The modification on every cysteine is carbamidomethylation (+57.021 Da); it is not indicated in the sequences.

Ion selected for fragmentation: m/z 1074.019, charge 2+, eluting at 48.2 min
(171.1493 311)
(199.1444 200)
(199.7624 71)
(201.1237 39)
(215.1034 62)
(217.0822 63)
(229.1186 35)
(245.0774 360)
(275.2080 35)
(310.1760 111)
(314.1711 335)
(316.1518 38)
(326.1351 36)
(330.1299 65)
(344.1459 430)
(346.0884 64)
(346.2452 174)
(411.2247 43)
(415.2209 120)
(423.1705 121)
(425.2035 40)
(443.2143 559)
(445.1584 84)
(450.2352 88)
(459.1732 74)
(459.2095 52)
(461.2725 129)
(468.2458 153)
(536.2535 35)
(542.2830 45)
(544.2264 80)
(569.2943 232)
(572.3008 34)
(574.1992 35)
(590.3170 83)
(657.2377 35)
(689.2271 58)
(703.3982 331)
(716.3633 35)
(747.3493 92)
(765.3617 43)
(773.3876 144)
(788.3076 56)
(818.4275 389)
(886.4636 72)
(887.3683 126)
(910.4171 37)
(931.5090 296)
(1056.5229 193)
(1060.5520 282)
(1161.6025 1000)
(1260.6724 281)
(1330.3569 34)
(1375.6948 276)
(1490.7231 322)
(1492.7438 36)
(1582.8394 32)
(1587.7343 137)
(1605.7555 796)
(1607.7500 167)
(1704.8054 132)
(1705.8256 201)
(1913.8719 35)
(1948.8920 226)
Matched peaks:
ion	m/z
a2	171.1493
b2	199.1444
int. VT	201.1237
int. VD	215.1034
int. DE-28	217.0822
int. EV	229.1186
int. DE	245.0774
y2	275.2080
b3	314.1711
int. DVT	316.1518
int. VDE-18	326.1351
int. VDD	330.1299
int. VDE	344.1459
int. DDD	346.0884
y3	346.2452
a4	415.2209
b4-18	425.2035
b4	443.2143
int. VDDD	445.1584
int. DEVD	459.1732
int. TEID	459.2095
y4	461.2725
b5	542.2830
y5-18	572.3008
y5	590.3170
y6	703.3982
y7	818.4275
b8	887.3683
y8	931.5090
y9	1060.5520
y10	1161.6025
y11	1260.6724
y12	1375.6948
y13	1490.7231
y14-18	1587.7343
y14	1605.7555
y15	1704.8054
y17	1948.8920
Peptide: VVDEVDDDVTEIDLEDAKK
Confidence in the match: near certain
Next best: none found
Chemical formula: C90H147N21O39 | Calculated mass: 2146.0165 Da | Backbone bonds with an ion: 16 of 18 | Measured neutral mass: 2146.023 Da | Stretches of unproven order: none

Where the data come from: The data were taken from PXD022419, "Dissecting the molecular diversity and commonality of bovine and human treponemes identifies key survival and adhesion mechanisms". Sample details: organism: Treponema phagedenis; material: cell pellet. The protease used was trypsin. Measurements were performed with Q Exactive as the instrument.